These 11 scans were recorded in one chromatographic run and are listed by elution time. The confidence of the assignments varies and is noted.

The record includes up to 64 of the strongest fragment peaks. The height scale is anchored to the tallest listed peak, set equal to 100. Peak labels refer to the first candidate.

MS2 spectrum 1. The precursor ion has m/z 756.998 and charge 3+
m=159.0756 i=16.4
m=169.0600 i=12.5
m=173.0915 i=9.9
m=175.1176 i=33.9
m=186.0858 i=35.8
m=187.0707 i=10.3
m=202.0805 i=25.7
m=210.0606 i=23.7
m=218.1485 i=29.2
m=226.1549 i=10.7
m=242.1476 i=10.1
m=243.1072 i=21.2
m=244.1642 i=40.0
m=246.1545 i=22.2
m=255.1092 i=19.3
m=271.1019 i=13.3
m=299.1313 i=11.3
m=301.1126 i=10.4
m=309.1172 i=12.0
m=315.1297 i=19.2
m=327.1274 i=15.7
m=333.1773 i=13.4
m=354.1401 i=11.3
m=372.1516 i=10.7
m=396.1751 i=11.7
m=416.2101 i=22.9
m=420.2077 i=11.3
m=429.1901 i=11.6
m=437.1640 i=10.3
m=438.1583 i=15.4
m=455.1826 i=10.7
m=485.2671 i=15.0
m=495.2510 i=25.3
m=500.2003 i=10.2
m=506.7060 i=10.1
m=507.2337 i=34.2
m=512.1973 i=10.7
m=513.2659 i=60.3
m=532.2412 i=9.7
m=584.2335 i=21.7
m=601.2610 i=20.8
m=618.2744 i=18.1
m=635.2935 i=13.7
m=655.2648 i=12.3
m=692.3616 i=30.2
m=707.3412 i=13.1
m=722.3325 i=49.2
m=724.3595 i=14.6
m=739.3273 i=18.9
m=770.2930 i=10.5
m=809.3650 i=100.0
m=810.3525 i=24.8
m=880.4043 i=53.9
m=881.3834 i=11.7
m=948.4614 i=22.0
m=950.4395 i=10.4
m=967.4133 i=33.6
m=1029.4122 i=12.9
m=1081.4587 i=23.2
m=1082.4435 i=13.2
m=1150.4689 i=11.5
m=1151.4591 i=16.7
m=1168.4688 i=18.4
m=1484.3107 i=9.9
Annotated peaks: 218.1485 -> y2 | 333.1773 -> y3 | 420.2077 -> y4 | 507.2337 -> y5 | 635.2935 -> y6 | 722.3325 -> y7 | 809.3650 -> y8 | 880.4043 -> y9 | 967.4133 -> y10 | 1081.4587 -> y11 | 186.0858 -> b2 | 243.1072 -> b3 | 601.2610 -> b6 | 1029.4122 -> b11 | 618.2744 -> y6-NH3 | 396.1751 -> y8-H2O^2+ | 532.2412 -> y11-H2O^2+ | 1150.4689 -> y12-H2O | 1151.4591 -> y12-NH3 | 169.0600 -> b2-NH3 | 327.1274 -> b4-NH3 | 455.1826 -> b5-H2O | 584.2335 -> b6-NH3 | 655.2648 -> b7-NH3 | 770.2930 -> b8-NH3 | 1082.4435 -> b12-H2O | 159.0756 -> internal GT | 187.0707 -> internal AD | 202.0805 -> internal SN | 301.1126 -> internal DGQ | 315.1297 -> internal QAD | 372.1516 -> internal QADG
Best hit: ANGTEQADGQGASNSASSQSSDAK with an M+1 precursor
How sure: 98%
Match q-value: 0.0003 | Taxon: Caenorhabditis elegans | Observed mass: 2267.972 Da (M+1 peak)

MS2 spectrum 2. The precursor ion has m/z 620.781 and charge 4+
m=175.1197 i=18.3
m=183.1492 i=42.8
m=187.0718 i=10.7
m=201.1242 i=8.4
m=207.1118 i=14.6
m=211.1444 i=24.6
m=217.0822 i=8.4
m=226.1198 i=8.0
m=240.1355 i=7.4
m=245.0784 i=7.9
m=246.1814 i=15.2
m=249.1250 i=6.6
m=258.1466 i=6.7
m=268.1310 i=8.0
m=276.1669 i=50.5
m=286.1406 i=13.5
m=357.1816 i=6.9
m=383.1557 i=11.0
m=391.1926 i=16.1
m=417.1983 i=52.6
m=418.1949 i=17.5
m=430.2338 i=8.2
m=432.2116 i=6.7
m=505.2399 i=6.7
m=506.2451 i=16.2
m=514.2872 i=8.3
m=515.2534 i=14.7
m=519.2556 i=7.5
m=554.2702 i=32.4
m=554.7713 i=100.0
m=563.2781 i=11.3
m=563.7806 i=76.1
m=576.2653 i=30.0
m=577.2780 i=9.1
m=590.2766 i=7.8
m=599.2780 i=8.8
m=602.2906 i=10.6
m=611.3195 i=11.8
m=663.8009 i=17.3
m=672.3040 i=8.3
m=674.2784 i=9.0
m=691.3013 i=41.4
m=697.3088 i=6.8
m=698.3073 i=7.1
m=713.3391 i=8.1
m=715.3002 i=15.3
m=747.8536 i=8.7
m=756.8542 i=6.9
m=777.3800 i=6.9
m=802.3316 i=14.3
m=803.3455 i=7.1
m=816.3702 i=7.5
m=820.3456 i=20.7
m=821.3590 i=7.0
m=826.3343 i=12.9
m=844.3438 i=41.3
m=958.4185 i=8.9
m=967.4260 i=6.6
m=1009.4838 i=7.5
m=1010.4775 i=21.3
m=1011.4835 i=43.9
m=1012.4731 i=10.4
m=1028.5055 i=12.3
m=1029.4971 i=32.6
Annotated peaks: 175.1197 -> y1 | 276.1669 -> y2 | 391.1926 -> y3 | 519.2556 -> y4 | 576.2653 -> y5 | 691.3013 -> y6 | 820.3456 -> y7 | 967.4260 -> y8 | 715.3002 -> b6 | 844.3438 -> b7 | 599.2780 -> b10^2+ | 663.8009 -> b11^2+ | 713.3391 -> b12^2+ | 756.8542 -> b13^2+ | 674.2784 -> y6-NH3 | 802.3316 -> y7-H2O | 697.3088 -> y12-NH3^2+ | 826.3343 -> b7-H2O | 590.2766 -> b10-H2O^2+ | 747.8536 -> b13-H2O^2+
Best hit: ENREGEEPKQEVSFEDGQDTR with an M+1 precursor
How sure: 99%
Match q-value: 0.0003 | Taxon: Caenorhabditis elegans | Observed mass: 2479.095 Da (M+1 peak)

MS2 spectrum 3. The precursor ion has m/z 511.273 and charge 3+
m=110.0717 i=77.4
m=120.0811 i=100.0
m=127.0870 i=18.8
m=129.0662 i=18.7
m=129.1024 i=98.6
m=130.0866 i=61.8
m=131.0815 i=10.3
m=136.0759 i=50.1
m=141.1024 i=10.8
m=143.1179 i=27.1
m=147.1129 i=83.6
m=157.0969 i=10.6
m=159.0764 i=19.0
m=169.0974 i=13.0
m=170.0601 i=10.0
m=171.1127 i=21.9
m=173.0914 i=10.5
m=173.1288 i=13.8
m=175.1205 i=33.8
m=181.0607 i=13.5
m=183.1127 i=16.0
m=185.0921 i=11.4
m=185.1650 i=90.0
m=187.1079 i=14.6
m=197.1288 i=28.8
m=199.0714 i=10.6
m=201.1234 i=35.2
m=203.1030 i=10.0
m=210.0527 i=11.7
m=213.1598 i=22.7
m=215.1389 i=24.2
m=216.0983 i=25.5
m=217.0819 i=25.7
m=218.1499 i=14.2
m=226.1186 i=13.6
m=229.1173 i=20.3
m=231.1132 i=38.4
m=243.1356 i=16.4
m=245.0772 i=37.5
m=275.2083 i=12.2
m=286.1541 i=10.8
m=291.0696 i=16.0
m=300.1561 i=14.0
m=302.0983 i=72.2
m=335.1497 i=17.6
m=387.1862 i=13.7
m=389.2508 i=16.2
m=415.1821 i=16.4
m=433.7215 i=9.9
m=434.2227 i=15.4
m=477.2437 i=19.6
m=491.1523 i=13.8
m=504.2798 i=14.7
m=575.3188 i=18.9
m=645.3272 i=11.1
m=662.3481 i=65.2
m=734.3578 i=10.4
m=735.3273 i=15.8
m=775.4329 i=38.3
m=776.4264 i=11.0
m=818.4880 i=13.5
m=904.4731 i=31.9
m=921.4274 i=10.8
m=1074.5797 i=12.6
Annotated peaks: 147.1129 -> y1 | 275.2083 -> y2 | 389.2508 -> y3 | 504.2798 -> y4 | 575.3188 -> y5 | 662.3481 -> y6 | 775.4329 -> y7 | 904.4731 -> y8 | 1074.5797 -> y10 | 213.1598 -> b2 | 129.1024 -> y1-H2O | 130.0866 -> y1-NH3 | 645.3272 -> y6-NH3 | 185.1650 -> a2 | 300.1561 -> internal EGL | 302.0983 -> internal DEG | 387.1862 -> internal ISAD | 415.1821 -> internal LDEG
Best hit: VLDEGLEISADNKK with an M+1 precursor
How sure: 99%
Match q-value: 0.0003 | Taxon: Caenorhabditis elegans | Observed mass: 1530.797 Da (M+1 peak)

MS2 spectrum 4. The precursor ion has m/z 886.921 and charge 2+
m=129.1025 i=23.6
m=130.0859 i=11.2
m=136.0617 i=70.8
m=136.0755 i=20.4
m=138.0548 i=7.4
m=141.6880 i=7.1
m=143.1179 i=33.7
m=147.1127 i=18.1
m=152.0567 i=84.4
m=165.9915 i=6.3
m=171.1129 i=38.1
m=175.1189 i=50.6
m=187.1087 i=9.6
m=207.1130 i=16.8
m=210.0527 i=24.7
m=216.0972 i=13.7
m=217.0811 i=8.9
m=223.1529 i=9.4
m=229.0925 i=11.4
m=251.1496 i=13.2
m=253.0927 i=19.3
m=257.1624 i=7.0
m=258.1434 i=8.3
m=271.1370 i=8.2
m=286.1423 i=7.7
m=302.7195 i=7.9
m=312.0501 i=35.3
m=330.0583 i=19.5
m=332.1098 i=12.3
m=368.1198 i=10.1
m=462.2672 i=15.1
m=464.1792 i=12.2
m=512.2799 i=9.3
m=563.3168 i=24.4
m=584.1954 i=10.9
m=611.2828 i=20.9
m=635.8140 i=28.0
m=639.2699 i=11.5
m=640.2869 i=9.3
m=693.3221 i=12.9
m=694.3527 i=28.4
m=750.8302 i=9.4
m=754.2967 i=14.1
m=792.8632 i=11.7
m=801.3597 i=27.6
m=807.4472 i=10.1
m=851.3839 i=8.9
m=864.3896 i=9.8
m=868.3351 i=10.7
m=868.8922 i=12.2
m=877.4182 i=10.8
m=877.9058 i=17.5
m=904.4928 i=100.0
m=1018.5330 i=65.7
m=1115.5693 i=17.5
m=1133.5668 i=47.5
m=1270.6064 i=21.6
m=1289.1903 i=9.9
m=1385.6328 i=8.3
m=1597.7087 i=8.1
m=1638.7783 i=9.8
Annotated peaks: 175.1189 -> y1 | 462.2672 -> y4 | 563.3168 -> y5 | 694.3527 -> y6 | 807.4472 -> y7 | 904.4928 -> y8 | 1018.5330 -> y9 | 1133.5668 -> y10 | 1270.6064 -> y11 | 635.8140 -> y11^2+ | 1385.6328 -> y12 | 693.3221 -> y12^2+ | 750.8302 -> y13^2+ | 801.3597 -> y14^2+ | 171.1129 -> b2 | 639.2699 -> b6 | 754.2967 -> b7 | 868.3351 -> b8 | 1597.7087 -> b15 | 257.1624 -> y2-NH3 | 1115.5693 -> y10-H2O | 792.8632 -> y14-NH3^2+ | 143.1179 -> a2 | 877.4182 -> prec-H2O^2+ | 877.9058 -> prec-NH3^2+ | 217.0811 -> internal TD | 253.0927 -> internal DH | 332.1098 -> internal TDD | 368.1198 -> internal DDH
Best hit: AVTDDHDNPIMTSTVR with an M+1 precursor
How sure: 99%
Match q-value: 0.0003 | Taxon: Caenorhabditis elegans | Observed mass: 1771.827 Da (M+1 peak)

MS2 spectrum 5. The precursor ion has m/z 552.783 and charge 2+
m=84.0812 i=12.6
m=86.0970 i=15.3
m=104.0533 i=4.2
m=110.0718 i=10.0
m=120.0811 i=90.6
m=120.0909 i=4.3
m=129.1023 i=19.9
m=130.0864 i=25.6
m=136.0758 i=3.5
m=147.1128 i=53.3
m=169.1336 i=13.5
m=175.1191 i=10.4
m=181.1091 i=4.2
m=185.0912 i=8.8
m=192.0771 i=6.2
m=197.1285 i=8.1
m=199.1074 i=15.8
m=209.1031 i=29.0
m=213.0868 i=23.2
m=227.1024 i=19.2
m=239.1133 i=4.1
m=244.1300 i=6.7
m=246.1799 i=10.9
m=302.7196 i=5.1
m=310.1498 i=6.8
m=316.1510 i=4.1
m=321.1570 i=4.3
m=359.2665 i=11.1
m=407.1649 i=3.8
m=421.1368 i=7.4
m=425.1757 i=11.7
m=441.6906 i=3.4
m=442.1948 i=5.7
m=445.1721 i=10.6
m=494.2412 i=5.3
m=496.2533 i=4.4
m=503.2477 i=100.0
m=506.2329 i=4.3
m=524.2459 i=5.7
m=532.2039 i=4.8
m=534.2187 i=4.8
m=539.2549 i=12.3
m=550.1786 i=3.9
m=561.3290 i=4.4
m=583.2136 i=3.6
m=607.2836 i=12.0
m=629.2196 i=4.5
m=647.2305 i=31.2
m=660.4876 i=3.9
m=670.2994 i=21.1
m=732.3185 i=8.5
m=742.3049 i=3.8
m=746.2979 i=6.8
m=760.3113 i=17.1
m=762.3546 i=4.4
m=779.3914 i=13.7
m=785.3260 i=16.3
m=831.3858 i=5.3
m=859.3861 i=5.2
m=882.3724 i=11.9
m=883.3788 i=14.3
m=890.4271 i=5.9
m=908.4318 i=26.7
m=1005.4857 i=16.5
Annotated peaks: 147.1128 -> y1 | 246.1799 -> y2 | 359.2665 -> y3 | 561.3290 -> y5 | 779.3914 -> y6 | 908.4318 -> y7 | 1005.4857 -> y8 | 503.2477 -> y8^2+ | 197.1285 -> b2 | 746.2979 -> b6 | 859.3861 -> b7 | 129.1023 -> y1-H2O | 130.0864 -> y1-NH3 | 762.3546 -> y6-NH3 | 890.4271 -> y7-H2O | 494.2412 -> y8-H2O^2+ | 169.1336 -> a2 | 831.3858 -> a7 | 316.1510 -> internal SDL | 421.1368 -> internal W(diox)SD | 445.1721 -> internal PEW(diox) | 532.2039 -> internal PEW(diox)S | 534.2187 -> internal W(diox)SDL | 550.1786 -> internal EW(diox)SD | 647.2305 -> internal PEW(diox)SD | 760.3113 -> internal PEW(diox)SDL | 84.0812 -> K-NH3 immonium | 86.0970 -> L/I immonium
Best hit: VPEW(diox)SDLVK
How sure: 90%
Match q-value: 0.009 | Taxon: Caenorhabditis elegans | Observed mass: 1103.551 Da

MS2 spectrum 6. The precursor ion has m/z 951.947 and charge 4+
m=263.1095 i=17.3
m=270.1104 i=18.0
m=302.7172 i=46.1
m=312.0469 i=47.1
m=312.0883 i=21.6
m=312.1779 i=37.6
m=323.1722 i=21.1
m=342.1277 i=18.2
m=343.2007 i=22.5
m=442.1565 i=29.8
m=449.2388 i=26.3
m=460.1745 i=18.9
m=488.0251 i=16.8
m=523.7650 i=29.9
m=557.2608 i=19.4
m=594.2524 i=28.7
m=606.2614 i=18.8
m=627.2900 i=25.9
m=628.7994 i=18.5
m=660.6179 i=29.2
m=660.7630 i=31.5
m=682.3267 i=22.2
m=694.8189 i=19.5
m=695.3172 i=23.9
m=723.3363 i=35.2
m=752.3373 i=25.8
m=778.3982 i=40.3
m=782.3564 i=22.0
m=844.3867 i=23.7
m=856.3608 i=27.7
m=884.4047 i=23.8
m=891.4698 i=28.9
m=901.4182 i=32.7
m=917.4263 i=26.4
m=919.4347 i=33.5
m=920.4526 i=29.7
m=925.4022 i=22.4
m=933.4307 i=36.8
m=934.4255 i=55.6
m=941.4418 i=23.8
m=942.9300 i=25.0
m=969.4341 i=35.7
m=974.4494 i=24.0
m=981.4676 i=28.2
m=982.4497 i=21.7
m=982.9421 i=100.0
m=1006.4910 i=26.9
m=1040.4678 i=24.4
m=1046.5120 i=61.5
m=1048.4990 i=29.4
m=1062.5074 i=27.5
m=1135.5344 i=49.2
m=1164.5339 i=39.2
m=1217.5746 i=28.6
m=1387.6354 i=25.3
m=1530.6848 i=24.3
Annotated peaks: 312.1779 -> y2 | 449.2388 -> y3 | 778.3982 -> y6 | 891.4698 -> y7 | 1006.4910 -> y8 | 1135.5344 -> y9 | 934.4255 -> y16^2+ | 982.9421 -> y17^2+ | 1164.5339 -> y31^3+ | 920.4526 -> b17^2+ | 1217.5746 -> y10-NH3 | 925.4022 -> y16-H2O^2+ | 974.4494 -> y17-NH3^2+ | 342.1277 -> internal PDE
Best hit: ALQEGEISPARDDEITNPDESSSQVEDLSELHHR with an M+1 precursor
How sure: 75%
Could also be: ALQEGEISPARDDEITN(deam)PDESSSQVEDLSELHHR (10%)
Either deamidation, or the instrument picked a heavier isotope.
Taxon: Caenorhabditis elegans | Observed mass: 3803.759 Da (M+1 peak)

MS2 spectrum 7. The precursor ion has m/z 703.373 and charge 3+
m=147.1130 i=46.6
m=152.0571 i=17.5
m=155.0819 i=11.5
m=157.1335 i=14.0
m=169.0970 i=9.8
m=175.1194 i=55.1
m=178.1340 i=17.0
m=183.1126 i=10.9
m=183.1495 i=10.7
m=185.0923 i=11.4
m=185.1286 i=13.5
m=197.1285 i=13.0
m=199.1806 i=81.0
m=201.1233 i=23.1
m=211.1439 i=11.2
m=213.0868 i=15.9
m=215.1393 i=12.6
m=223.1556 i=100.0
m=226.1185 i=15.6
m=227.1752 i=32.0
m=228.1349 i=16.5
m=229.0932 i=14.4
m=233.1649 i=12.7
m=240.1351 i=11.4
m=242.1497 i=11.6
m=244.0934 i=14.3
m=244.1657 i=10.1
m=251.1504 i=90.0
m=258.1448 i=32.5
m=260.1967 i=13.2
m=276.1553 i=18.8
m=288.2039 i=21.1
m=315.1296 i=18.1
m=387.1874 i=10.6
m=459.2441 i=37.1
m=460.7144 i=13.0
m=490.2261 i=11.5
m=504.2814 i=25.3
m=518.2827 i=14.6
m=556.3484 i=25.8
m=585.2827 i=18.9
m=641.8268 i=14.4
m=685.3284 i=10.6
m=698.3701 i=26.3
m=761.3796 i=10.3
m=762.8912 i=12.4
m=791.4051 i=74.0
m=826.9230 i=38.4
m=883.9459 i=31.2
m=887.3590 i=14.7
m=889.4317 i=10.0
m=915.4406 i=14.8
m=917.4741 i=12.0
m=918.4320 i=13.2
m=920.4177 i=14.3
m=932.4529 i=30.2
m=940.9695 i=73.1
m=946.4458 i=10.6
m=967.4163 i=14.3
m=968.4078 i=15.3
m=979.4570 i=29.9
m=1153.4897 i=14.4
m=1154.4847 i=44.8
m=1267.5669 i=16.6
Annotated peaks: 175.1194 -> y1 | 504.2814 -> y4 | 917.4741 -> y8 | 459.2441 -> y8^2+ | 585.2827 -> y10^2+ | 641.8268 -> y11^2+ | 698.3701 -> y12^2+ | 762.8912 -> y13^2+ | 791.4051 -> y14^2+ | 826.9230 -> y15^2+ | 883.9459 -> y16^2+ | 940.9695 -> y17^2+ | 227.1752 -> b2 | 932.4529 -> y17-NH3^2+ | 199.1806 -> a2 | 387.1874 -> internal ADVT
Best hit: LINNAGELLHDARADVTER with an M+1 precursor
How sure: 99%
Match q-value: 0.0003 | Taxon: Caenorhabditis elegans | Observed mass: 2107.097 Da (M+1 peak)

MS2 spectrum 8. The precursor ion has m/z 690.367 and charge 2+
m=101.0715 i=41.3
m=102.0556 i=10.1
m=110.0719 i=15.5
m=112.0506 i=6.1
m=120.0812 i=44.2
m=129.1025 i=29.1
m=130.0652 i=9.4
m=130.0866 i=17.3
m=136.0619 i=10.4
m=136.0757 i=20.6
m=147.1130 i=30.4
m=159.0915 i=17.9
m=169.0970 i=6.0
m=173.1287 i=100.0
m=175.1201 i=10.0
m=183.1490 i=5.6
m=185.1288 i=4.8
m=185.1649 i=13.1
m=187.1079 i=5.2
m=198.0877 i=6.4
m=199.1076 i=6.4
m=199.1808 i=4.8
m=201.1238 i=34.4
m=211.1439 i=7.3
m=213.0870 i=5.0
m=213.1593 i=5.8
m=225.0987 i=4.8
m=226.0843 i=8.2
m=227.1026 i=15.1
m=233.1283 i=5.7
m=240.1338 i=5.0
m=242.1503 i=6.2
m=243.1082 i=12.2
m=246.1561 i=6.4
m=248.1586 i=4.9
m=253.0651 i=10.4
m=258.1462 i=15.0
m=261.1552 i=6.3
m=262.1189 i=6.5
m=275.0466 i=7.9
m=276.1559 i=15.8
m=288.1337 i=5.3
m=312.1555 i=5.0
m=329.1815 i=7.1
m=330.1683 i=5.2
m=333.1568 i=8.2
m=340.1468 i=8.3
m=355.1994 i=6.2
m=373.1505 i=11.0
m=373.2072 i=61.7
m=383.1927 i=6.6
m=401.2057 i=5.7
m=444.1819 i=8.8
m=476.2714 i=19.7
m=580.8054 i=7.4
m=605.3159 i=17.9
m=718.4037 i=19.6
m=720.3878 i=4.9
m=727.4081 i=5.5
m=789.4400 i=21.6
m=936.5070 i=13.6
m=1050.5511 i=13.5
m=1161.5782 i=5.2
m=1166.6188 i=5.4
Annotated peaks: 147.1130 -> y1 | 276.1559 -> y2 | 476.2714 -> y4 | 605.3159 -> y5 | 718.4037 -> y6 | 789.4400 -> y7 | 936.5070 -> y8 | 1050.5511 -> y9 | 201.1238 -> b2 | 329.1815 -> b3 | 129.1025 -> y1-H2O | 130.0866 -> y1-NH3 | 258.1462 -> y2-H2O | 1161.5782 -> y10-NH3 | 580.8054 -> y10-H2O^2+ | 312.1555 -> b3-NH3 | 173.1287 -> a2 | 185.1288 -> internal AI | 242.1503 -> internal LQ | 243.1082 -> internal QN | 262.1189 -> internal NF | 330.1683 -> internal IES | 333.1568 -> internal NFA | 401.2057 -> internal AIES | 101.0715 -> Q immonium | 102.0556 -> E immonium | 120.0812 -> F immonium
Best hit: SLQNFAIESIEK with an M+1 precursor
How sure: 99%
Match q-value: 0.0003 | Taxon: Caenorhabditis elegans | Observed mass: 1378.719 Da (M+1 peak)

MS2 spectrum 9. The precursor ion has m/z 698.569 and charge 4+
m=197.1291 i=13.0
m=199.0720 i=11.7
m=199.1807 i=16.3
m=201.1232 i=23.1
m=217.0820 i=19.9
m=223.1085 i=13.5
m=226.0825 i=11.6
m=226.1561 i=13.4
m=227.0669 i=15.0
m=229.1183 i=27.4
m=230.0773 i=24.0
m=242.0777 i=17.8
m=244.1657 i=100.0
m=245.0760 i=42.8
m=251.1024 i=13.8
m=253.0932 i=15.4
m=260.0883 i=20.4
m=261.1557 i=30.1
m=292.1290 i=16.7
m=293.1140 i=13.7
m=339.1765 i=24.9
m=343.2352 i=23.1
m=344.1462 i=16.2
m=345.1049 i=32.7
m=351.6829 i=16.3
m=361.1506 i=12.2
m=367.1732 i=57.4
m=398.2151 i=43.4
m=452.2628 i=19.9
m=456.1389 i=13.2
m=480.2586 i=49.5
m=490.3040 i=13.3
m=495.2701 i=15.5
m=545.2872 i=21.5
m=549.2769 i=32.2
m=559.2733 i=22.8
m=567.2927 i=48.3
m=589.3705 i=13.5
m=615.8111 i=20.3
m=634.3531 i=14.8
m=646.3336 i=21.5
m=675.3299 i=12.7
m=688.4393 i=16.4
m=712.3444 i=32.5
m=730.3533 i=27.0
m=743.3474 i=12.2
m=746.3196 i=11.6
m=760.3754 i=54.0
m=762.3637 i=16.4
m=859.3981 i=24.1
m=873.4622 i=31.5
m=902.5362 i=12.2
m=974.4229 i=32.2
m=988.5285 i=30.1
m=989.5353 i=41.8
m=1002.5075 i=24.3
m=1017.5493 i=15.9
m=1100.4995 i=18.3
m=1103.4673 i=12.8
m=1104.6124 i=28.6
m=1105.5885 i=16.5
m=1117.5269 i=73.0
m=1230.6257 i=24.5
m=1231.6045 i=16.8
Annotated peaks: 261.1557 -> y2 | 398.2151 -> y3 | 545.2872 -> y4 | 646.3336 -> y5 | 760.3754 -> y6 | 873.4622 -> y7 | 1002.5075 -> y8 | 1117.5269 -> y9 | 559.2733 -> y9^2+ | 1230.6257 -> y10 | 615.8111 -> y10^2+ | 367.1732 -> b4 | 480.2586 -> b5 | 567.2927 -> b6 | 730.3533 -> b7 | 859.3981 -> b8 | 974.4229 -> b9 | 1103.4673 -> b10 | 743.3474 -> y6-NH3 | 1100.4995 -> y9-NH3 | 549.2769 -> b6-H2O | 712.3444 -> b7-H2O | 339.1765 -> a4 | 452.2628 -> a5 | 201.1232 -> internal IS | 217.0820 -> internal ED-CO | 223.1085 -> internal SY-CO | 227.0669 -> internal ED-H2O | 229.1183 -> internal DL | 230.0773 -> internal ND | 245.0760 -> internal ED | 251.1024 -> internal SY | 293.1140 -> internal YE | 344.1462 -> internal DDL | 345.1049 -> internal NDD
Best hit: ASAHISYEDENDDLIDEINTFHNK with an M+1 precursor
How sure: 98%
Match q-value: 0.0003 | Taxon: Caenorhabditis elegans | Observed mass: 2790.247 Da (M+1 peak)

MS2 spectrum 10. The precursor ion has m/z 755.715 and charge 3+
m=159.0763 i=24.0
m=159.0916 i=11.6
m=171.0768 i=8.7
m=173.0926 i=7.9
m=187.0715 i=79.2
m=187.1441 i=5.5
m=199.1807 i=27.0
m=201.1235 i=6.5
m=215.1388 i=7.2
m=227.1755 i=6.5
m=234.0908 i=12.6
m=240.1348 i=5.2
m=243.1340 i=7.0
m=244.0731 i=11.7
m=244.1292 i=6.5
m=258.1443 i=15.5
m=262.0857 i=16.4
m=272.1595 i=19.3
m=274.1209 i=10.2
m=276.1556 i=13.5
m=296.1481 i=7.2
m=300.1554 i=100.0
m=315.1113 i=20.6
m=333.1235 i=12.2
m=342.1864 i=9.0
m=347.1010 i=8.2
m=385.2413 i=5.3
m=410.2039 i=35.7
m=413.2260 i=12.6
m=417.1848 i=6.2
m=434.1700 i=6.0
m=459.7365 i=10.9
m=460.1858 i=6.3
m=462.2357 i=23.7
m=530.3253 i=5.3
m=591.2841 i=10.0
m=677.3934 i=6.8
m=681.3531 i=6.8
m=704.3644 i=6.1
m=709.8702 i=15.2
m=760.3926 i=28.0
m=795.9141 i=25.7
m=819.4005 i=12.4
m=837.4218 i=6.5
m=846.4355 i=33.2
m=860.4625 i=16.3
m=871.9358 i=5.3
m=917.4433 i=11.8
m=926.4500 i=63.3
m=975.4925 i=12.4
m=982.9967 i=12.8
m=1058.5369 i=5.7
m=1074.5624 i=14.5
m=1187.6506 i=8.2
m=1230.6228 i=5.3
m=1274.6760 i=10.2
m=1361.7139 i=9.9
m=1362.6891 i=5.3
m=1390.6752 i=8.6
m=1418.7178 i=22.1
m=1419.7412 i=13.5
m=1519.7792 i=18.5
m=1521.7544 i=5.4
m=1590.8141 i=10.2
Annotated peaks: 276.1556 -> y2 | 462.2357 -> y3 | 591.2841 -> y4 | 296.1481 -> y4^2+ | 704.3644 -> y5 | 860.4625 -> y6 | 975.4925 -> y7 | 1074.5624 -> y8 | 1187.6506 -> y9 | 1274.6760 -> y10 | 1361.7139 -> y11 | 681.3531 -> y11^2+ | 1418.7178 -> y12 | 709.8702 -> y12^2+ | 1519.7792 -> y13 | 760.3926 -> y13^2+ | 1590.8141 -> y14 | 795.9141 -> y14^2+ | 846.4355 -> y15^2+ | 926.4500 -> y16^2+ | 982.9967 -> y17^2+ | 187.0715 -> b2 | 300.1554 -> b3 | 837.4218 -> b16^2+ | 258.1443 -> y2-H2O | 917.4433 -> y16-H2O^2+ | 159.0763 -> a2 | 272.1595 -> a3 | 173.0926 -> internal TA | 199.1807 -> internal LI-CO | 201.1235 -> internal SL | 215.1388 -> internal EL-CO | 227.1755 -> internal LI | 234.0908 -> internal C(cam)T-CO | 243.1340 -> internal EL | 244.0731 -> internal C(cam)T-H2O | 262.0857 -> internal C(cam)T | 274.1209 -> internal IC(cam) | 315.1113 -> internal C(cam)TA-H2O | 333.1235 -> internal C(cam)TA | 434.1700 -> internal C(cam)TAT | 159.0916 -> W immonium
Best hit: GELIC(cam)TATGSSLVDRLEWEK with an M+1 precursor
How sure: 99%
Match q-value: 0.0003 | Taxon: Caenorhabditis elegans | Observed mass: 2264.123 Da (M+1 peak)

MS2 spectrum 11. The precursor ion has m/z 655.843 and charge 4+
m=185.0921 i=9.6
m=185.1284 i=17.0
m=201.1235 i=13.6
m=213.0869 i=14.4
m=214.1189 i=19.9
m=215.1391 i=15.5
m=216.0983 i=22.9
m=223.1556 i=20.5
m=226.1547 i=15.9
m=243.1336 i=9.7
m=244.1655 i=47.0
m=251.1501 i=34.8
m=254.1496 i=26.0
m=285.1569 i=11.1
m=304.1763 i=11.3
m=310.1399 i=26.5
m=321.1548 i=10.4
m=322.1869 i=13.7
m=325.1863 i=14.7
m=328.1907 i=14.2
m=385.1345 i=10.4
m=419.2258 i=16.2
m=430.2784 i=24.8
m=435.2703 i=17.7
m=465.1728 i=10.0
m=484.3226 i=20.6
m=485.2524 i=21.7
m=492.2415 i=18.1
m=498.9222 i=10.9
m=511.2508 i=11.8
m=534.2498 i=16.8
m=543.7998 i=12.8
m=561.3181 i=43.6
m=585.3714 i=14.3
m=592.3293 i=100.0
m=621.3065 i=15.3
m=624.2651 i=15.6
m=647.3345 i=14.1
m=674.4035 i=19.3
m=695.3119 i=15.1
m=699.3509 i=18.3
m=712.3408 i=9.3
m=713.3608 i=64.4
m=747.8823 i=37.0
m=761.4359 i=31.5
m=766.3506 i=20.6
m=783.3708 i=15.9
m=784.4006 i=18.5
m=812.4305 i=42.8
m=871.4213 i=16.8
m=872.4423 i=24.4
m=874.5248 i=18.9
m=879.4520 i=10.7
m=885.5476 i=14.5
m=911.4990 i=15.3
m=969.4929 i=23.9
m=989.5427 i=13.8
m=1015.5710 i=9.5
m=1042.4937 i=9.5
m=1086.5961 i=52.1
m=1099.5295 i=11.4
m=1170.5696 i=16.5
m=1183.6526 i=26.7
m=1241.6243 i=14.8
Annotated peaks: 419.2258 -> y4 | 534.2498 -> y5 | 647.3345 -> y6 | 784.4006 -> y7 | 871.4213 -> y8 | 1099.5295 -> y10 | 1170.5696 -> y11 | 1241.6243 -> y12 | 621.3065 -> y12^2+ | 699.3509 -> y14^2+ | 747.8823 -> y15^2+ | 498.9222 -> y15^3+ | 251.1501 -> b2 | 322.1869 -> b3 | 435.2703 -> b4 | 713.3608 -> b6 | 812.4305 -> b7 | 911.4990 -> b8 | 201.1235 -> y2-NH3 | 304.1763 -> b3-H2O | 223.1556 -> a2 | 254.1496 -> internal PGV | 325.1863 -> internal PGVA | 511.2508 -> internal PGVAAD
Best hit: HLALYDVVNTPGVAADLSHIDSNAK
How sure: 99%
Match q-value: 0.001 | Taxon: Caenorhabditis elegans | Observed mass: 2619.343 Da

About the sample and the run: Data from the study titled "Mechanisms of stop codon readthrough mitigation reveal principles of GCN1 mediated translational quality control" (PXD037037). Organisms in this study: Caenorhabditis elegans and Homo sapiens. The proteins had been digested by trypsin. Spectra were recorded on Q Exactive HF using HCD fragmentation.